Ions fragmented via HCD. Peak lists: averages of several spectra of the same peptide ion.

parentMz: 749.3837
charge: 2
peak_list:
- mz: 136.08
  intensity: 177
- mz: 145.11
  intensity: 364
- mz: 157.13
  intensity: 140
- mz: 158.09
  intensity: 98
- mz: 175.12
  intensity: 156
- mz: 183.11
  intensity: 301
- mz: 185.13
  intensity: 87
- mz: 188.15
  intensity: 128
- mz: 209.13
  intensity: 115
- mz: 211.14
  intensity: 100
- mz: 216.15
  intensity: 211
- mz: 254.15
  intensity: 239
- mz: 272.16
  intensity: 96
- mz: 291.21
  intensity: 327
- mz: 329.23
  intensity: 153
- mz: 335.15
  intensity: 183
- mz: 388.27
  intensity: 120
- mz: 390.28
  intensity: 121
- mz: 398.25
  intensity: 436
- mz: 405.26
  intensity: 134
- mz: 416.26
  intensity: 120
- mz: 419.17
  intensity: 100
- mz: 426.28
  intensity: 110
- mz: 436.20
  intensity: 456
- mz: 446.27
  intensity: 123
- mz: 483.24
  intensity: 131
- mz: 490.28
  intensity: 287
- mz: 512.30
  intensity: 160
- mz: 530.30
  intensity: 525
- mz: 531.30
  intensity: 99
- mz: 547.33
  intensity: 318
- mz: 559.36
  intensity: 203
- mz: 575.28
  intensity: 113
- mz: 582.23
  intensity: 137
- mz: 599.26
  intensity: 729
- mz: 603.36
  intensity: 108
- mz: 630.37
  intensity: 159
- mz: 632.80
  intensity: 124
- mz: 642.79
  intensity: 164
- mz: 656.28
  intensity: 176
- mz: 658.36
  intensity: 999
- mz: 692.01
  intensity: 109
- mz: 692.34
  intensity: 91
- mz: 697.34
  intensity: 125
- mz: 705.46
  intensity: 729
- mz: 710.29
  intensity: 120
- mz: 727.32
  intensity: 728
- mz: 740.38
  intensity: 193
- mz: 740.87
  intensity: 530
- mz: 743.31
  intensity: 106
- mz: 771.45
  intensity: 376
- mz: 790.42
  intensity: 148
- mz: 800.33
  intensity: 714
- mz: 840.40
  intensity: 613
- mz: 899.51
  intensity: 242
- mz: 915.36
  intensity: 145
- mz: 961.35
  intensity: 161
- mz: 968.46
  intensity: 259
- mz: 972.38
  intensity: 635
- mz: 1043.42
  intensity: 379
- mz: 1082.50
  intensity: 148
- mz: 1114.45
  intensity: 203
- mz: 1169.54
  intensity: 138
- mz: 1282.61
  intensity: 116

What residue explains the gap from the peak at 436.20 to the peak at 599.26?
Here the gap is 163.06, a match for tyrosine (Y) with its residue mass of 163.06.

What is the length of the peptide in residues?
The peptide has 11 residues.

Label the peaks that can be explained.
175.12: y1 +R, 335.15: y2 +C(cam), 436.20: y3 +T, 599.26: y4 +Y, 727.32: y5 +Q, 840.40: y6 +I, 968.46: y7 +Q, 1082.50: y8 +N, 1169.54: y9 +S, 1282.61: y10 +L, 216.15: b1 +(itraq4)-A, 329.23: b2 +L, 416.26: b3 +S, 530.30: b4 +N, 658.36: b5 +Q, 771.45: b6 +I, 899.51: b7 +Q, 158.09: y1-NH3, 419.17: y3-NH3, 582.23: y4-NH3, 710.29: y5-NH3, 398.25: b3-H2O, 512.30: b4-H2O, 188.15: a1, 388.27: a3, 630.37: a5, 740.38: precursor-H2O²⁺, 740.87: precursor-NH3²⁺, 136.08: Y immonium, 145.11: cleaved tag

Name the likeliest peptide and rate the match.
(itraq4)-ALSNQIQYTC(cam)R
How sure: 0.99